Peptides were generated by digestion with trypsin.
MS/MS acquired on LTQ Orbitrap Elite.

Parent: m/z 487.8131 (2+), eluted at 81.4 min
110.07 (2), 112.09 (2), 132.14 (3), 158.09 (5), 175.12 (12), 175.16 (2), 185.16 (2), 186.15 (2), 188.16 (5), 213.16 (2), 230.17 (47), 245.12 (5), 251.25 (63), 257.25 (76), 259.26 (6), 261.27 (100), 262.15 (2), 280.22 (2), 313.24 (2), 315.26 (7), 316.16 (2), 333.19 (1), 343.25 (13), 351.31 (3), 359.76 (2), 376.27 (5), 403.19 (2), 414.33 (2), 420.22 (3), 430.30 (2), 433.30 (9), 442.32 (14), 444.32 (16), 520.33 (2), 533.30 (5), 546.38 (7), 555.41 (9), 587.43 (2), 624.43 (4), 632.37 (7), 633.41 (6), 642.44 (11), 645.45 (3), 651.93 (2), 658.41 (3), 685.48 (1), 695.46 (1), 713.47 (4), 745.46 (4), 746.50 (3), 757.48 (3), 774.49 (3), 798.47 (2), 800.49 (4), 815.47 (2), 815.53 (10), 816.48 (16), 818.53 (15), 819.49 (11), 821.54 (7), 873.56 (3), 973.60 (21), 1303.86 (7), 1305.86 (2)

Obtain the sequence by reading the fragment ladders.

Since the precursor at m/z 487.8131 has charge 2+, its neutral mass is 973.612 Da.

y ladder from the C-terminus, baseline water + proton = 19.018:
y1 175.12: +156.10 = R
y2 262.15: +87.03 = S
y3 333.19: +71.04 = A
y4 420.22: +87.03 = S
y5 533.30: +113.08 = L/I
y6 632.37: +99.07 = V
The whole peptide (MH+) lies 342.25 above the last y ion, matching L/I with the terminal +229.16

b ions in order from the N-terminus, measured from a proton (1.007):
b1 343.25: +342.24 = L/I with the terminal +229.16
b2 442.32: +99.07 = V
b3 555.41: +113.09 = L/I
b4 642.44: +87.03 = S
b5 713.47: +71.03 = A
From the last b ion to the whole peptide (MH+ - H2O): 243.14 = a gap (could be R + S, in either order)

The spectrum matches [TMT6plex]-LVISASR, whose calculated mass is 973.612 Da. These steps cannot tell L from I.

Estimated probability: 0.99
Peak identities:
| m/z | ion |
|---|---|
| 112.09 | Imm-R-NH3 |
| 158.09 | y(1)-NH3 |
| 175.12 | y(1) |
| 230.17 | intact tag |
| 245.12 | y(2)-NH3 |
| 262.15 | y(2) |
| 315.26 | a(1) |
| 316.16 | y(3)-NH3 |
| 333.19 | y(3) |
| 343.25 | b(1) |
| 403.19 | y(4)-NH3 |
| 414.33 | a(2) |
| 420.22 | y(4) |
| 442.32 | b(2) |
| 533.30 | y(5) |
| 555.41 | b(3) |
| 624.43 | b(4)-H2O |
| 632.37 | y(6) |
| 642.44 | b(4) |
| 685.48 | a(5) |
| 695.46 | b(5)-H2O |
| 713.47 | b(5) |